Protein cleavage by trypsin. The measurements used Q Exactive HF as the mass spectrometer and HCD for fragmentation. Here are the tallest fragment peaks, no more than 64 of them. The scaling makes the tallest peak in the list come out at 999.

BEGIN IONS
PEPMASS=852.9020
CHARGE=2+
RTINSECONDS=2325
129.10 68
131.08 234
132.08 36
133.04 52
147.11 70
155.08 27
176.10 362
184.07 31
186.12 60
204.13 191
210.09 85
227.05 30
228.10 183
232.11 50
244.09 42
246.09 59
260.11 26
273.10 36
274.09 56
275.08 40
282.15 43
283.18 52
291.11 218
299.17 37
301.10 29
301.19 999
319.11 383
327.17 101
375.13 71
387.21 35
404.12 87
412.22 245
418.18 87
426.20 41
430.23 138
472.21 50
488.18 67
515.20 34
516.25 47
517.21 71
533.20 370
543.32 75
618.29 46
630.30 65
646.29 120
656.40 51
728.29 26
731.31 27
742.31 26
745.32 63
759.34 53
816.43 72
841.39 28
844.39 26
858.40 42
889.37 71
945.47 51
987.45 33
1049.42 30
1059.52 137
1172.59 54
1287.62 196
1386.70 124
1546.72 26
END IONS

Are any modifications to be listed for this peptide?
Yes (carbamidomethylation on the N-terminus, carbamidomethylation on C2 and carbamidomethylation on C8).

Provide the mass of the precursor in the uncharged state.
Computed: 1703.789 Da. Method: (m/z − 1.00728) × 2.

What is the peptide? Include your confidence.
[Carbamidomethyl]-TC[Carbamidomethyl]VDINEC[Carbamidomethyl]LLEPGK
Posterior probability: 0.90

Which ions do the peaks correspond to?
129.10: y1-H2O
131.08: a1
133.04: immonium C(cam)
147.11: y1
155.08: int. PG
186.12: y2-H2O
204.13: y2
232.11: int. C[Carbamidomethyl]V-CO
244.09: int. NE
260.11: int. C[Carbamidomethyl]V
283.18: y3-H2O
291.11: a2
301.10: b2-H2O
301.19: y3
319.11: b2
375.13: int. C[Carbamidomethyl]VD
387.21: int. C[Carbamidomethyl]LL
404.12: int. NEC[Carbamidomethyl]
412.22: y4-H2O
418.18: b3
430.23: y4
472.21: int. DINE
515.20: b4-H2O
516.25: int. EC[Carbamidomethyl]LL
517.21: int. INEC[Carbamidomethyl]
533.20: b4
543.32: y5
618.29: a5
646.29: b5
656.40: y6
742.31: b6-H2O
816.43: y7
844.39: precursor-NH3++
889.37: b7
945.47: y8
1059.52: y9
1172.59: y10
1287.62: y11
1386.70: y12
1546.72: y13

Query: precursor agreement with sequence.
The m/z should be 852.9002 in theory, so the error is +2.1 ppm.

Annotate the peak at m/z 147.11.
m/z 147.11 corresponds to y1, i.e. the last residue (K), charge 1+.

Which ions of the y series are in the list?
y1, y2, y3, y4, y5, y6, y7, y8, y9, y10, y11, y12 and y13.

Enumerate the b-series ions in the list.
b2, b3, b4, b5 and b7.